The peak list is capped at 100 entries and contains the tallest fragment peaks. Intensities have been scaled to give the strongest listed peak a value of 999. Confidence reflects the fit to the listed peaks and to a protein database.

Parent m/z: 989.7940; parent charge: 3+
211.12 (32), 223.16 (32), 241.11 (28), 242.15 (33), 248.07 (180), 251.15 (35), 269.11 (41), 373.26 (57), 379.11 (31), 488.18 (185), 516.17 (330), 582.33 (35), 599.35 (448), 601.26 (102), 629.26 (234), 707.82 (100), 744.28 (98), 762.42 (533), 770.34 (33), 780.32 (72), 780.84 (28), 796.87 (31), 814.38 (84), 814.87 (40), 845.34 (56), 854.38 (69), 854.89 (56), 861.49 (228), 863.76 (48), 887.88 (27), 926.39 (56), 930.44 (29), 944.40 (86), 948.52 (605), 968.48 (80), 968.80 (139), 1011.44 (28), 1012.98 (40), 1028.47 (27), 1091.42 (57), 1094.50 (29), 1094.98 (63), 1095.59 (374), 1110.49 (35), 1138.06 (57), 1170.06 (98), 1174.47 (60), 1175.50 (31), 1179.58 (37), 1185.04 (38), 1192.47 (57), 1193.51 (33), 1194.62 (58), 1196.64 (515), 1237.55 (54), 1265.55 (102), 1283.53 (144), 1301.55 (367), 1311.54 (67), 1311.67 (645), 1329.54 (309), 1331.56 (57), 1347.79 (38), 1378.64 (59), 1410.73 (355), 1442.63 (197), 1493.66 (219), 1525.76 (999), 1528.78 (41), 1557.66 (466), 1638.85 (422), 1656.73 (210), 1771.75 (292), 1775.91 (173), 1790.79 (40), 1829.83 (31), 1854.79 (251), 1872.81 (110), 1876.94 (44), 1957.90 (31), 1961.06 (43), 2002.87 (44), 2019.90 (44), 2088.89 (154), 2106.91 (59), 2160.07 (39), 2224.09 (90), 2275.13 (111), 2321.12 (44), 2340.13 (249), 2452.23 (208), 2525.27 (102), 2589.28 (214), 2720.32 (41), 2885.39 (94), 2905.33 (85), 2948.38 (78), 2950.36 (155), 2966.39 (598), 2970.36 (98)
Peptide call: SC[+57.0215]MHLDTVM[+15.9949]THIDVDTFSVYPEVVR
Estimated probability: 0.99
Chemical formula: C128H199N33O42S3; Calculated monoisotopic mass: 2966.3613 Da; Mass error: -0.4 ppm; Intensity explained: 77%; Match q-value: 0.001; Neutral mass: 2966.360 Da; Order not fixed by the main ion series: S1-C2, P21-E22, V23-R25
Peak assignments: internal-HL-CO = 223.16 | internal-MH-CO = 241.11 | b2 = 248.07 | internal-HL = 251.15 | internal-MH = 269.11 | y3 = 373.26 | b3 = 379.11 | a4 = 488.18 | b4 = 516.17 | y5-NH3 = 582.33 | y5 = 599.35 | a5 = 601.26 | b5 = 629.26 | b6 = 744.28 | y6 = 762.42 | b13-H2O++ = 770.34 | b7 = 845.34 | y7 = 861.49 | y22+++ = 863.76 | b8-H2O = 926.39 | b8 = 944.40 | y8 = 948.52 | y9 = 1095.59 | y20++ = 1170.06 | b10-H2O = 1174.47 | b10 = 1192.47 | y10 = 1196.64 | b11-CH4SO = 1265.55 | a11 = 1301.55 | b11-H2O = 1311.54 | y11 = 1311.67 | b11 = 1329.54 | b12-CH4SO = 1378.64 | y12 = 1410.73 | b12 = 1442.63 | b13-CH4SO = 1493.66 | y13 = 1525.76 | b13 = 1557.66 | y14 = 1638.85 | b14 = 1656.73 | b15 = 1771.75 | y15 = 1775.91 | b16-H2O = 1854.79 | b16 = 1872.81 | y16 = 1876.94 | b18-H2O = 2088.89 | b18 = 2106.91 | y19 = 2224.09 | y20-CH4SO = 2275.13 | y20-H2O = 2321.12 | y21 = 2452.23 | y22-CH4SO = 2525.27 | y22 = 2589.28 | y23 = 2720.32

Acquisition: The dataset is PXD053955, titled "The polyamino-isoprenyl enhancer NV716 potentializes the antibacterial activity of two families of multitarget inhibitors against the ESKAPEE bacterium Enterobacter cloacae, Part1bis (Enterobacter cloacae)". Source species: Enterobacter cloacae. Sample conditions: strain: ATCC 23355; material: cell lysate; extract: streptavidin enrichment of click-labelled proteins. Digestion protease: trypsin. The experiment used Q Exactive Plus as its mass spectrometer. Fragments with a clear isotope pattern were recalculated as singly charged ions.